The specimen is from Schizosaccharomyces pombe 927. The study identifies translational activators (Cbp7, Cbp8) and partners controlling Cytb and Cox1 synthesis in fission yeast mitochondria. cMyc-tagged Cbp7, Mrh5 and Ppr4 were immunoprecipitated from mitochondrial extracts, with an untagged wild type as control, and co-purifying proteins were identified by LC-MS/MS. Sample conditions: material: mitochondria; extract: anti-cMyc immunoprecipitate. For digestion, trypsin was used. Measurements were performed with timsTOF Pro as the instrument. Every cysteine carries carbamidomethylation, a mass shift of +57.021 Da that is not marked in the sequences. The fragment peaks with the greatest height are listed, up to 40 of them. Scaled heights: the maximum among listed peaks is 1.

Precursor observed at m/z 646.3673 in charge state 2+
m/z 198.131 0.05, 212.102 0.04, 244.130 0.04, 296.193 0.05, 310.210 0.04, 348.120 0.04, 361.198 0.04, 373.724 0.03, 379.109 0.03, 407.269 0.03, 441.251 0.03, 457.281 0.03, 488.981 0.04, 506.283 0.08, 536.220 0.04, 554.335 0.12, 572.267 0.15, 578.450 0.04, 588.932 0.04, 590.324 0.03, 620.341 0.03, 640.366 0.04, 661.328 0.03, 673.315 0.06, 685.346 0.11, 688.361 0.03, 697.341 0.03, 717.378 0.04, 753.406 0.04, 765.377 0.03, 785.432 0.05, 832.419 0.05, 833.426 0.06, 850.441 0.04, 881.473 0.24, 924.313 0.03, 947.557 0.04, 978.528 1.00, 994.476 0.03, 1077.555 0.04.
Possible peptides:
* ITVPPVIFYDK | 90%
Modified residues: none
Elemental formula: C64H98N12O16
Matched intensity: 60%
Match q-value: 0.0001
Protein's organism: Schizosaccharomyces pombe
Order not shown by the fragments: I1-V3, P5-V6, F8-K11
Peak identities:
m/z 198.131 0.05 [?], 212.102 0.04 [?], 244.130 0.04 [y2-H2O], 296.193 0.05 [b3-H2O], 310.210 0.04 [internal PVI], 348.120 0.04 [?], 361.198 0.04 [?], 373.724 0.03 [?], 379.109 0.03 [?], 407.269 0.03 [?], 441.251 0.03 [?], 457.281 0.03 [internal PVIF], 488.981 0.04 [?], 506.283 0.08 [?], 536.220 0.04 [?], 554.335 0.12 [internal PPVIF], 572.267 0.15 [y4], 578.450 0.04 [?], 588.932 0.04 [?], 590.324 0.03 [?], 620.341 0.03 [internal PVIFY], 640.366 0.04 [?], 661.328 0.03 [?], 673.315 0.06 [?], 685.346 0.11 [y5], 688.361 0.03 [?], 697.341 0.03 [?], 717.378 0.04 [?], 753.406 0.04 [?], 765.377 0.03 [?], 785.432 0.05 [?], 832.419 0.05 [?], 833.426 0.06 [?], 850.441 0.04 [?], 881.473 0.24 [y7], 924.313 0.03 [?], 947.557 0.04 [?], 978.528 1.00 [y8], 994.476 0.03 [?], 1077.555 0.04 [?].